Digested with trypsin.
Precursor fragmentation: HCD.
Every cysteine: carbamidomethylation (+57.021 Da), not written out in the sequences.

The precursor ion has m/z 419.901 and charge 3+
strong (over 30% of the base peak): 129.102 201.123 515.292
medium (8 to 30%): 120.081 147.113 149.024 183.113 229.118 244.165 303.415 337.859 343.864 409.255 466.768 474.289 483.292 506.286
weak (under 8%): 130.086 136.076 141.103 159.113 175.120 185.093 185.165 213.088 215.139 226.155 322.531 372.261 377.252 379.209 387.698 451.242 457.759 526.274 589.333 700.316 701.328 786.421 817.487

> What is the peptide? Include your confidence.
{"DLPDGM(ox)IKKPK": "99%"}

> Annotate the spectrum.
129.102 y1-H2O
130.086 y1-NH3
147.113 y1
185.093 internal PD-CO
201.123 a2
213.088 internal PD
226.155 y2-H2O
229.118 b2
244.165 y2
343.864 y9 3+
372.261 y3
377.252 y7-CH4SO 2+
409.255 y7 2+
457.759 y8-H2O 2+
466.768 y8 2+
483.292 y9-CH4SO 2+
506.286 y9-H2O 2+
515.292 y9 2+